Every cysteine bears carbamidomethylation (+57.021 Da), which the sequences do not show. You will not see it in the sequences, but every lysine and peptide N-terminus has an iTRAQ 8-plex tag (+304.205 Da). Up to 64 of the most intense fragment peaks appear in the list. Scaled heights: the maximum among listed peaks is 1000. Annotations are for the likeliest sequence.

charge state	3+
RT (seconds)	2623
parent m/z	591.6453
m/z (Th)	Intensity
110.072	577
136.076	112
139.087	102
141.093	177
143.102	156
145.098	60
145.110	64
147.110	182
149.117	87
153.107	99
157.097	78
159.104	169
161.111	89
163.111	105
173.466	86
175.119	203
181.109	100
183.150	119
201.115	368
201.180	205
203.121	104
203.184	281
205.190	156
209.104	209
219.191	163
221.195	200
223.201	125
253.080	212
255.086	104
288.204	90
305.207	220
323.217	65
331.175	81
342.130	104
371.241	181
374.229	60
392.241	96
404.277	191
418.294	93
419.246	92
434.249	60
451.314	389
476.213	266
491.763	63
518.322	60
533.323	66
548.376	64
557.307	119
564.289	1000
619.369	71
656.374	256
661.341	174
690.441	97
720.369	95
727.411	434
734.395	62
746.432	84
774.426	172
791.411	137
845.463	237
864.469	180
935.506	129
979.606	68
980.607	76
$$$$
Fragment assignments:
110.072  imm. H
175.119  y1
288.204  y2
371.241  y3-64
392.241  b1
491.763  b7(2+)
564.289  b3
656.374  y6-64
661.341  b4
720.369  y6
727.411  y7-64
746.432  a5
774.426  b5
791.411  y7
845.463  b6
864.469  y8-64
935.506  y9-64
Proposed sequence: SGDPIAHAVADM(ox)LR
Est. probability: 99%
PTMs: oxidation on M12
Chemical formula: C68[13C]7H125N22[15N]O24S
Monoisotopic mass: 1771.9194 Da
Backbone bonds with an ion: 9 of 13
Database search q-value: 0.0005
Organism: Sus scrofa
Observed mass: 1771.914 Da
Order not shown by the fragments: G2-D3, V9-M12

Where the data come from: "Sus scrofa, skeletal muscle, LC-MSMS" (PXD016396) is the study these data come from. Source organism: Sus scrofa domesticus. Weaned piglets were fed a control diet (1.31% lysine), a lysine-deficient diet (0.83%), or a lysine-deficient diet followed by rescue with the control level, to test whether satellite cells and the mTORC1 pathway mediate lysine-driven muscle growth. Longissimus dorsi muscle from day 28 was analysed by 8-plex iTRAQ proteomics, with the three diet groups multiplexed in each run. Conditions of this sample: run type: fraction series; strain: Duroc x Landrace x Large White crossbred; material: longissimus dorsi skeletal muscle; multiplexed diets: control (1.31% lysine), lysine deficiency (0.83% lysine), lysine rescue, pooled reference; fraction: 14. Cleavage enzyme: trypsin. How were the spectra acquired? On Orbitrap Fusion, using HCD.